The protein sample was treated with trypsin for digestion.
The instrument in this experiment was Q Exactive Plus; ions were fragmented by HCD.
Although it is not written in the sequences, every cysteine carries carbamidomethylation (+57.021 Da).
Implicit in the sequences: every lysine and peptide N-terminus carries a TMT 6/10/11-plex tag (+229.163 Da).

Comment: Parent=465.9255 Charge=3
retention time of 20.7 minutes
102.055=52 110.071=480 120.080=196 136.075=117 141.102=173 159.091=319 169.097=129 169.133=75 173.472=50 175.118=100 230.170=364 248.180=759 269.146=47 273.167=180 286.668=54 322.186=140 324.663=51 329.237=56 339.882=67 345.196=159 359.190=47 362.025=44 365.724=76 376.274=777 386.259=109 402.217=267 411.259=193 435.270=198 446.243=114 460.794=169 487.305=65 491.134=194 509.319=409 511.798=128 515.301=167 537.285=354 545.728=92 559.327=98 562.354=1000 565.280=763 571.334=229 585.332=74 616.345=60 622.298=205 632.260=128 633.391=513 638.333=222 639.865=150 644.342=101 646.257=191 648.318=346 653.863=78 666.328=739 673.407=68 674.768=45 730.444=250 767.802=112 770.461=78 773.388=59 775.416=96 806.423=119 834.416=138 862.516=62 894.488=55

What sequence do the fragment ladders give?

The precursor has m/z 465.9255 and charge 3+, which gives a neutral mass of 1394.755 Da.

y ladder, starting at 19.018 for water plus a proton, read from the C-terminus:
y1 376.274: +357.256 = K(+229.16)
y2 562.354: +186.080 = W
y3 633.391: +71.037 = A
y4 730.444: +97.053 = P
Going from the last y ion to the whole peptide (MH+): 665.32 = a gap (residues unknown)

Start at 1.007 (a proton) and follow the b series from the N-terminus:
b1 345.196: +344.189 = D with the terminal +229.16
b2 402.217: +57.021 = G
b3 565.280: +163.063 = Y
b4 666.328: +101.048 = T
b6 834.416: +168.088 = a gap that could be A + P
Taking water and the last b ion from MH+ leaves 543.34 = a gap that could be K(+229.16) + W

The peptide comes out as DGYTPAWK, calculated mass 1394.760 Da.

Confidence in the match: firm
Assigned peaks: 376.274 (y1) | 562.354 (y2) | 633.391 (y3) | 730.444 (y4) | 365.724 (y4++) | 345.196 (b1) | 402.217 (b2) | 565.280 (b3) | 666.328 (b4) | 834.416 (b6) | 273.167 (y2-NH3++) | 648.318 (b4-H2O) | 537.285 (a3) | 638.333 (a4) | 806.423 (a6) | 141.102 (PA-CO internal) | 169.097 (PA internal) | 136.075 (imm Y) | 159.091 (imm W) | 230.170 (cleaved tag)